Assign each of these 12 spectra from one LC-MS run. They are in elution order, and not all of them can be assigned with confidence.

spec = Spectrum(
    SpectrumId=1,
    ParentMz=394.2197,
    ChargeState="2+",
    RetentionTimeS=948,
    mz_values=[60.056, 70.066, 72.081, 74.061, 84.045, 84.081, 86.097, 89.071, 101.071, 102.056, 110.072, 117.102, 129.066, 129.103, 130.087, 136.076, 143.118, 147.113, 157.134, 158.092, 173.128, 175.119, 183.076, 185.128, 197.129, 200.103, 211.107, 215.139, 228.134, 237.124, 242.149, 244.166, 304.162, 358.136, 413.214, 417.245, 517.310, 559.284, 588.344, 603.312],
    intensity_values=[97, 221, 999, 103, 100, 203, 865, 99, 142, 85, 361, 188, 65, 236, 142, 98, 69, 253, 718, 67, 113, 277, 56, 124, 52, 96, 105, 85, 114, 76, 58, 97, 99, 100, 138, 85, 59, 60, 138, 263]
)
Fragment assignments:
147.113 → y(1)+
417.245 → y(4)+
603.312 → y(6)+
185.128 → b(2)+
129.103 → y(1)-H2O+
130.087 → y(1)-NH3+
157.134 → a(2)+
358.136 → int(ADNG)
72.081 → immonium V
84.081 → immonium K-NH3
86.097 → immonium L/I
Peptide: AIADNGVK
Confidence: 0.90
Cleavages seen: 3 of 7; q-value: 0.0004; From protein: T-complex protein 1 subunit theta (cct-8, Q9N358); Protein positions: 282-289; Taxon: Caenorhabditis elegans

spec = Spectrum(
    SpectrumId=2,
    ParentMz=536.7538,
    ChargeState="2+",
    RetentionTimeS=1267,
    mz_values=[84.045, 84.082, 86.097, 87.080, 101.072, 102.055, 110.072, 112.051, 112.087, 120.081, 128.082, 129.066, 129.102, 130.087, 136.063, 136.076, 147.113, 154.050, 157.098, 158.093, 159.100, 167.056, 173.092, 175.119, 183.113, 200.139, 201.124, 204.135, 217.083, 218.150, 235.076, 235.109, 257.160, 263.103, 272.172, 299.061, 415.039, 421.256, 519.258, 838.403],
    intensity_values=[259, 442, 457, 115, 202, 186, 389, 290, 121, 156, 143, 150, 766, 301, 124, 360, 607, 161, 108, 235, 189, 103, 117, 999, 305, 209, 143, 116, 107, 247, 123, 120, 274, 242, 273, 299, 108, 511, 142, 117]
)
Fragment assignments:
147.113 → y(1)+
218.150 → y(2)+
129.102 → y(1)-H2O+
130.087 → y(1)-NH3+
201.124 → y(2)-NH3+
101.072 → a(1)+
200.139 → a(2)+
84.045 → immonium Q-NH3
84.082 → immonium K-NH3
136.076 → immonium Y
Peptide: QVDM[Oxidation]TTYAK
Confidence: 0.90
Cleavages seen: 2 of 8; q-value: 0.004; From protein: Lamin-1 (lmn-1, Q21443); Protein positions: 237-245; Taxon: Caenorhabditis elegans

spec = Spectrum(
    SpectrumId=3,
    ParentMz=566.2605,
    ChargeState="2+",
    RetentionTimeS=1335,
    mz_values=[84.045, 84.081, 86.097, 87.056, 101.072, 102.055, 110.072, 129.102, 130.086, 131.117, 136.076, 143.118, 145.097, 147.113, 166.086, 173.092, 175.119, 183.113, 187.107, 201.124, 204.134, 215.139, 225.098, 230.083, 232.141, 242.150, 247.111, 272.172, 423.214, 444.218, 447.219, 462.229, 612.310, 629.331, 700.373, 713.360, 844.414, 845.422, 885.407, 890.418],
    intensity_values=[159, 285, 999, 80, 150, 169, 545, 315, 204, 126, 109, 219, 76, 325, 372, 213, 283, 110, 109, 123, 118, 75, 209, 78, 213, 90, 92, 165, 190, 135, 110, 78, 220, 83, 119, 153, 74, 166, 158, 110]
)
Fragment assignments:
175.119 → y(1)+
232.141 → y(2)+
444.218 → y(4)+
612.310 → y(6)+
713.360 → y(7)+
885.407 → y(9)+
247.111 → b(2)+
183.113 → b(2)-CH4SO+
Peptide: VM[Oxidation]GDTPAPDGR
Confidence: 0.99
Cleavages seen: 6 of 10; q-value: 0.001; From protein: Alpha,alpha-trehalose-phosphate synthase [UDP-forming] 2 (tps-2, O45380); Protein positions: 573-583; Taxon: Caenorhabditis elegans

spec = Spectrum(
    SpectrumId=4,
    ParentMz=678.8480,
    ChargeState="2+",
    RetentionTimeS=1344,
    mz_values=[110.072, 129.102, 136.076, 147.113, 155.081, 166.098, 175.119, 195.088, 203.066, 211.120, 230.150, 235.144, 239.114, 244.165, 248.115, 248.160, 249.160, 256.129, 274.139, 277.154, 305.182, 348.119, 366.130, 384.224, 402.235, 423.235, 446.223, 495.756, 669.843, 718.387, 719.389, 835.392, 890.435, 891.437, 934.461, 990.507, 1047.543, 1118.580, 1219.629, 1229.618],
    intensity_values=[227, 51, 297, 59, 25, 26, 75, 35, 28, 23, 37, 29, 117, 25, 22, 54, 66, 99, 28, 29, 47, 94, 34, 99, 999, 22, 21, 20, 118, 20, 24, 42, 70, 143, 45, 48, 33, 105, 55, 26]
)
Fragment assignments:
175.119 → y(1)+
835.392 → y(7)+
934.461 → y(8)+
1047.543 → y(9)+
1118.580 → y(10)+
1219.629 → y(11)+
239.114 → b(2)+
423.235 → b(4)+
211.120 → a(2)+
669.843 → p-H2O++
110.072 → immonium H
Peptide: HTALVQNETSTR
Confidence: 0.99
Cleavages seen: 6 of 11; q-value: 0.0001; From protein: Bifunctional lysine-specific demethylase and histidyl-hydroxylase NO66 (jmjc-1, O01658); Protein positions: 121-132; Taxon: Caenorhabditis elegans

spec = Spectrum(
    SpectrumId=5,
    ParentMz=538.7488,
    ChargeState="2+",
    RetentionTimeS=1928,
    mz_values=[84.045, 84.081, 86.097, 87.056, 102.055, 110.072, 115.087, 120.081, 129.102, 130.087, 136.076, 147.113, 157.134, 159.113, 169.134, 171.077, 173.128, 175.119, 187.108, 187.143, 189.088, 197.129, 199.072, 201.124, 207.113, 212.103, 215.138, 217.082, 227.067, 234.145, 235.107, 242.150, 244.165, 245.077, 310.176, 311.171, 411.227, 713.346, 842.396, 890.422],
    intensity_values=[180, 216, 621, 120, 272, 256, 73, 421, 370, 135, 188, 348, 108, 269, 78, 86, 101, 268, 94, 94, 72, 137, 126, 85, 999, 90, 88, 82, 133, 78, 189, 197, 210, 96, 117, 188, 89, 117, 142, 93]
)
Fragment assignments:
147.113 → y(1)+
310.176 → y(2)+
411.227 → y(3)+
713.346 → y(7)+
842.396 → y(8)+
235.107 → b(2)+
129.102 → y(1)-H2O+
130.087 → y(1)-NH3+
207.113 → a(2)+
84.045 → immonium E-H2O
84.081 → immonium K-NH3
102.055 → immonium E
120.081 → immonium F
136.076 → immonium Y
Peptide: SFESSGATYK
Confidence: 0.99
Cleavages seen: 5 of 9; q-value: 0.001; From protein: RING-type domain-containing protein (rcs-1, A8WFJ8); Protein positions: 177-186; Taxon: Caenorhabditis elegans

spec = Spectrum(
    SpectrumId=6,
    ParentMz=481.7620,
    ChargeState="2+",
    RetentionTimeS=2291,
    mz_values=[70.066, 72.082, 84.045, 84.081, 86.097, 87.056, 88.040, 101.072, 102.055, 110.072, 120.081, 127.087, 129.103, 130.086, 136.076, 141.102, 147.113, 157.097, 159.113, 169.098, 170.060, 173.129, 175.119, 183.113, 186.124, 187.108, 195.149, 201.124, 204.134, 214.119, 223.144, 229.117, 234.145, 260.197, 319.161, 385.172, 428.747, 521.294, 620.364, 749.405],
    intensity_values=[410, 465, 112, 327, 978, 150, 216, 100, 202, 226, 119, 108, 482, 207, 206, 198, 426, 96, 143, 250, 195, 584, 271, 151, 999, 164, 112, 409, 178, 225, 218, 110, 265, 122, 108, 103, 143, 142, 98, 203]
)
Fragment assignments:
147.113 → y(1)+
234.145 → y(2)+
521.294 → y(5)+
620.364 → y(6)+
749.405 → y(7)+
214.119 → b(2)+
129.103 → y(1)-H2O+
130.086 → y(1)-NH3+
87.056 → a(1)+
186.124 → a(2)+
159.113 → int(VS-CO)
169.098 → int(VS-H2O)
173.129 → int(SI-CO)
183.113 → int(SI-H2O)
187.108 → int(VS)
201.124 → int(SI)
229.117 → int(VE)
72.082 → immonium V
84.045 → immonium E-H2O
84.081 → immonium K-NH3
86.097 → immonium L/I
102.055 → immonium E
Peptide: NVEVSSISK
Confidence: 0.99
Cleavages seen: 5 of 8; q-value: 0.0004

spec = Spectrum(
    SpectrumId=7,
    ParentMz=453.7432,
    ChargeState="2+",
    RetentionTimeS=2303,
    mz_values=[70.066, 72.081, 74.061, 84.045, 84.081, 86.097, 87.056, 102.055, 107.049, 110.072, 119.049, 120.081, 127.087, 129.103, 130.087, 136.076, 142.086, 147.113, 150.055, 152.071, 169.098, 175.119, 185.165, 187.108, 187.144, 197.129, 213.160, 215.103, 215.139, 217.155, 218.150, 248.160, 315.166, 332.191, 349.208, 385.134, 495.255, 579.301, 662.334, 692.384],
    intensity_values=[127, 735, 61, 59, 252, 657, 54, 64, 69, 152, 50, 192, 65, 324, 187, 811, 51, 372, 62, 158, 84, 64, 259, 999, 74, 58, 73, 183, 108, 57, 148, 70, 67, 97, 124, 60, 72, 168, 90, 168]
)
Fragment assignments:
147.113 → y(1)+
248.160 → y(2)+
349.208 → y(3)+
579.301 → y(5)+
692.384 → y(6)+
215.103 → b(2)+
129.103 → y(1)-H2O+
130.087 → y(1)-NH3+
187.108 → a(2)+
185.165 → int(VL-CO)
187.144 → int(LT-CO)
197.129 → int(LT-H2O)
213.160 → int(VL)
215.139 → int(LT)
72.081 → immonium V
74.061 → immonium T
84.045 → immonium E-H2O
84.081 → immonium K-NH3
86.097 → immonium L/I
102.055 → immonium E
Peptide: DVLTETTK
Confidence: 0.98
Cleavages seen: 5 of 7; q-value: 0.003; From protein: Laminin subunit beta-1 (lam-1, O44565); Protein positions: 1474-1481; Taxon: Caenorhabditis elegans

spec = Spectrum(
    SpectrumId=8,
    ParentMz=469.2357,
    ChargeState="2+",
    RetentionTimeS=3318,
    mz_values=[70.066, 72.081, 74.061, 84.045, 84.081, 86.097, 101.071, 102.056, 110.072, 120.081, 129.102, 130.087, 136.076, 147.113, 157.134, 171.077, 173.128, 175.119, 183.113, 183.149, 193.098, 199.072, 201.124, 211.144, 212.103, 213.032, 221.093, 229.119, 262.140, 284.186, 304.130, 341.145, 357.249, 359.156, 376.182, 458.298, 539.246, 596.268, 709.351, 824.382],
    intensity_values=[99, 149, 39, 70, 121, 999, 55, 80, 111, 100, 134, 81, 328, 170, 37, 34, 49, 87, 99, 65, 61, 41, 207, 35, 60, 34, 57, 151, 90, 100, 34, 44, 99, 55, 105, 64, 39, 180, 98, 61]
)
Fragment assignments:
147.113 → y(1)+
262.140 → y(2)+
376.182 → y(3)+
539.246 → y(4)+
596.268 → y(5)+
709.351 → y(6)+
824.382 → y(7)+
229.119 → b(2)+
129.102 → y(1)-H2O+
130.087 → y(1)-NH3+
359.156 → y(3)-NH3+
201.124 → a(2)+
193.098 → int(GY-CO)
221.093 → int(GY)
84.081 → immonium K-NH3
86.097 → immonium L/I
136.076 → immonium Y
Peptide: LDIGYNDK
Confidence: 0.99
Cleavages seen: 7 of 7; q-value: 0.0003; From protein: Transmembrane 9 superfamily member (CELE_Y41D4A.4, U4PRX8); Protein positions: 152-159; Taxon: Caenorhabditis elegans

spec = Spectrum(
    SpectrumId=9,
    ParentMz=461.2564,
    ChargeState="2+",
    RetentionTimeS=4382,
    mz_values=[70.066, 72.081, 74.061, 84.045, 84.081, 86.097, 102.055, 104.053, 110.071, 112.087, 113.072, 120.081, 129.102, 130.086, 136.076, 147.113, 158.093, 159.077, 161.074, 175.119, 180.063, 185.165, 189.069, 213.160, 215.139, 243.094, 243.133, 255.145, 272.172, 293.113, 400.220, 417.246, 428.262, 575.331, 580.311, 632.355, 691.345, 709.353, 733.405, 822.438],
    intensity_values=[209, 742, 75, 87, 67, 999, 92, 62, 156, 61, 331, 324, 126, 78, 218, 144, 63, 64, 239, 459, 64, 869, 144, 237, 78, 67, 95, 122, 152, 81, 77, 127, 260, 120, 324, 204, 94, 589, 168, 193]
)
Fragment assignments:
175.119 → y(1)+
417.246 → y(3)+
580.311 → y(4)+
709.353 → y(5)+
822.438 → y(6)+
213.160 → b(2)+
158.093 → y(1)-NH3+
400.220 → y(3)-NH3+
691.345 → y(5)-H2O+
185.165 → a(2)+
215.139 → int(LE-CO)
243.133 → int(LE)
293.113 → int(EY)
72.081 → immonium V
84.045 → immonium E-H2O
86.097 → immonium L/I
102.055 → immonium E
112.087 → immonium R-NH3
136.076 → immonium Y
Peptide: VLEYLER
Confidence: 0.98
Cleavages seen: 5 of 6
Probable co-eluting peptide: GMTGFGVPR, 2+, precursor 461.24. Ions: b(2)+ 189.069, y(2)+ 272.172, y(4)+ 428.262, y(5)+ 575.331, y(6)+ 632.355, y(7)+ 733.405

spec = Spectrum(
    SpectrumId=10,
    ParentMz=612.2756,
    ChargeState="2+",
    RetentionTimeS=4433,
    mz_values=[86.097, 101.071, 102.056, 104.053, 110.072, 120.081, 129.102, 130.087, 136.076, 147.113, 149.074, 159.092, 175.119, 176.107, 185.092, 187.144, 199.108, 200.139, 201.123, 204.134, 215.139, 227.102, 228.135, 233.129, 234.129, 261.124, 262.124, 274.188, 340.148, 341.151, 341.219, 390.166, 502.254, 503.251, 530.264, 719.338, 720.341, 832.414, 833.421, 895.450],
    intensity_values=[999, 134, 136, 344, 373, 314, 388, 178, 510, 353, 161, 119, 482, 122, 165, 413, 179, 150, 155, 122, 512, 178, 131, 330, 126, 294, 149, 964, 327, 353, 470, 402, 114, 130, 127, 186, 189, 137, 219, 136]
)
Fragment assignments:
147.113 → y(1)+
129.102 → y(1)-H2O+
130.087 → y(1)-NH3+
101.071 → immonium Q
102.056 → immonium E
104.053 → immonium M
120.081 → immonium F
136.076 → immonium Y
Peptide: MQYTFNEYK
Confidence: 0.60

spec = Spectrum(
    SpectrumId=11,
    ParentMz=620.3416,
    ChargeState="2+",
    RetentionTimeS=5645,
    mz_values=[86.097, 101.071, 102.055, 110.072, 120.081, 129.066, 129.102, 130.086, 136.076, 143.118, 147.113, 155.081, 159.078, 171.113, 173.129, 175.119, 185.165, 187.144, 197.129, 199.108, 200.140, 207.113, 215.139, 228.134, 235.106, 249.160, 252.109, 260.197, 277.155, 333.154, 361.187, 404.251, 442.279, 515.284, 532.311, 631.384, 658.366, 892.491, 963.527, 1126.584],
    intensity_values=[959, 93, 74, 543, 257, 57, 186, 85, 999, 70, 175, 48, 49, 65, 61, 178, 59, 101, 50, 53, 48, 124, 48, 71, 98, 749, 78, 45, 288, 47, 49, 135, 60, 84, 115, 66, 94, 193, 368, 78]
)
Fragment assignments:
147.113 → y(1)+
260.197 → y(2)+
404.251 → y(4)+
532.311 → y(5)+
631.384 → y(6)+
892.491 → y(9)+
963.527 → y(10)+
1126.584 → y(11)+
277.155 → b(2)+
129.102 → y(1)-H2O+
130.086 → y(1)-NH3+
515.284 → y(5)-NH3+
249.160 → a(2)+
129.066 → int(AG)
200.140 → int(VQ-CO)
207.113 → int(YA-CO)
228.134 → int(VQ)
235.106 → int(YA)
333.154 → int(AGGF)
361.187 → int(GGFV)
86.097 → immonium L/I
101.071 → immonium Q
120.081 → immonium F
136.076 → immonium Y
Peptide: IYAGGFVQGSLK
Confidence: 0.99
Cleavages seen: 8 of 11; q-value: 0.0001; From protein: Lysozyme-like protein 7 (lys-7, O16202); Protein positions: 271-282; Taxon: Caenorhabditis elegans

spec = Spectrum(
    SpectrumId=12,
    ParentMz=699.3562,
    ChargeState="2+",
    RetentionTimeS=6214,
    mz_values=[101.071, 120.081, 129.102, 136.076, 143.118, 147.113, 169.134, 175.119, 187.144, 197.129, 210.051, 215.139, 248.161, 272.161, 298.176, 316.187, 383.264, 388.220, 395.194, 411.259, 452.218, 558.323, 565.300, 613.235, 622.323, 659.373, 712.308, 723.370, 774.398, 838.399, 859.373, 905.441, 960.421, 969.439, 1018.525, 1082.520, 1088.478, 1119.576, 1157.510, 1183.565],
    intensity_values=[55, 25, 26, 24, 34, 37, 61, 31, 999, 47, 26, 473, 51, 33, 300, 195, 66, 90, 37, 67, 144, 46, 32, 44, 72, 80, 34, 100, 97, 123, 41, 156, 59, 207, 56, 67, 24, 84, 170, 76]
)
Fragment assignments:
147.113 → y(1)+
248.161 → y(2)+
395.194 → y(3)+
452.218 → y(4)+
565.300 → y(5)+
622.323 → y(6)+
723.370 → y(7)+
838.399 → y(8)+
969.439 → y(9)+
1082.520 → y(10)+
1183.565 → y(11)+
215.139 → b(2)+
316.187 → b(3)+
129.102 → y(1)-H2O+
388.220 → y(4)-CH4SO+
558.323 → y(6)-CH4SO+
659.373 → y(7)-CH4SO+
774.398 → y(8)-CH4SO+
905.441 → y(9)-CH4SO+
1018.525 → y(10)-CH4SO+
1119.576 → y(11)-CH4SO+
197.129 → b(2)-H2O+
298.176 → b(3)-H2O+
411.259 → b(4)-H2O+
187.144 → a(2)+
272.161 → int(TGI)
Peptide: TLTIMDTGIGM[Oxidation]TK
Confidence: 0.99
Cleavages seen: 11 of 12; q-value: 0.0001; From protein: Heat shock protein 90 (hsp-90, Q18688); Protein positions: 76-88; Taxon: Caenorhabditis elegans

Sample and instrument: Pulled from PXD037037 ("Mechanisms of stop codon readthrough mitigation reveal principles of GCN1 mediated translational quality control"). The study covers Caenorhabditis elegans and Homo sapiens. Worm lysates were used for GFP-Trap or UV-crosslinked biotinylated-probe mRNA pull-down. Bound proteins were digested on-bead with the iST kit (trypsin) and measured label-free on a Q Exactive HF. Peptides were generated by digestion with trypsin. Mass spectrometer Q Exactive HF, fragmentation HCD.